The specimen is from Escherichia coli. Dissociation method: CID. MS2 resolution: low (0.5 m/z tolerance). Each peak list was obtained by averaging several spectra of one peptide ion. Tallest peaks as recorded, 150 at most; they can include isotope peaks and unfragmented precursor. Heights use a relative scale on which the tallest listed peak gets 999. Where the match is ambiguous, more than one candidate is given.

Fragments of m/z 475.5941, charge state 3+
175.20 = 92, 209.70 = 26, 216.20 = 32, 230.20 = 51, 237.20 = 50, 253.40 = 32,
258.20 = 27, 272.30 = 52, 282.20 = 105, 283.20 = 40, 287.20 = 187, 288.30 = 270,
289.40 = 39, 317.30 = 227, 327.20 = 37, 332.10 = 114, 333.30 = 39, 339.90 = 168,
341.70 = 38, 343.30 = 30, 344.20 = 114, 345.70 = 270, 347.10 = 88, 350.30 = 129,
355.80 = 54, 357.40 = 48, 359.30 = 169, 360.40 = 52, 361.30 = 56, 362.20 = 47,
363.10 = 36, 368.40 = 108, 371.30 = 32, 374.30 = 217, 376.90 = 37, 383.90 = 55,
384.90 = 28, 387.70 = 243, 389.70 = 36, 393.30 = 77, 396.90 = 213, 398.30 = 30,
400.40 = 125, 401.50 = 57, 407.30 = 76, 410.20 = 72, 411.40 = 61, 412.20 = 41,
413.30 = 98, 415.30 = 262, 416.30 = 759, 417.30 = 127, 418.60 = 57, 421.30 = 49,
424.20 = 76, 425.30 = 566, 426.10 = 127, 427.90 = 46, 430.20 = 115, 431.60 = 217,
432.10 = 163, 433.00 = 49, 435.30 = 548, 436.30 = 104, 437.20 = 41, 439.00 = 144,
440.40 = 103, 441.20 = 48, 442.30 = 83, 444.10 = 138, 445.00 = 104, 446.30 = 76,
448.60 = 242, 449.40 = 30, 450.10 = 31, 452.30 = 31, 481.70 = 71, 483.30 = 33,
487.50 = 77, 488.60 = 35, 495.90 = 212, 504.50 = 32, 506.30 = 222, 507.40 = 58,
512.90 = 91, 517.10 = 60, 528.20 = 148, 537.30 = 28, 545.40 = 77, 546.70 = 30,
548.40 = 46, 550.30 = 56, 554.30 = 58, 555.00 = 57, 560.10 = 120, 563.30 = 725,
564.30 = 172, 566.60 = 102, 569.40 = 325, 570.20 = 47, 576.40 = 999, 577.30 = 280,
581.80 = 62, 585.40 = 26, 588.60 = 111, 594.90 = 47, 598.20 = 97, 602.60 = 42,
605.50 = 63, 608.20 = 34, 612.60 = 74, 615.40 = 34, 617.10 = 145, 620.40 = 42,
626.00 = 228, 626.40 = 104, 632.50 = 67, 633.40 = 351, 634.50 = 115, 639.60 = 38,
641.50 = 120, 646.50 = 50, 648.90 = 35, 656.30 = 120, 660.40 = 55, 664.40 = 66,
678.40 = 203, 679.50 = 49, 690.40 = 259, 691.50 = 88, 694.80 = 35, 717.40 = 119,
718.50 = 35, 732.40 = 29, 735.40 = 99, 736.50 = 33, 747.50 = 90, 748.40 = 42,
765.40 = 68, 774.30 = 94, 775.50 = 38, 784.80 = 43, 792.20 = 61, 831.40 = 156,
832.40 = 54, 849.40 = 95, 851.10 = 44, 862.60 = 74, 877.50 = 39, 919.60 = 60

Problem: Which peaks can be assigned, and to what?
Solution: 175.20 y1, 237.20 b2, 288.30 y2, 317.30 b6++, 345.70 b7++, 350.30 b3, 368.40 y7++, 374.30 b8++, 396.90 y8++, 416.30 y9-H2O++, 425.30 y9++, 435.30 y3, 436.30 y3 isotope, 495.90 b11++, 506.30 y4, 507.40 y4 isotope, 563.30 y5, 564.30 y5 isotope, 569.40 b12++, 576.40 b5, 577.30 b5 isotope, 626.00 b13++, 633.40 b6, 634.50 b6 isotope, 678.40 y6, 679.50 y6 isotope, 690.40 b7, 691.50 b7 isotope, 735.40 y7, 736.50 y7 isotope, 747.50 b8, 748.40 b8 isotope, 849.40 y9, 919.60 b10

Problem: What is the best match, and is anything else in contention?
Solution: HVLIIGGGDGAM(+15.99)LR
Certainty: high
Alternatives: n/a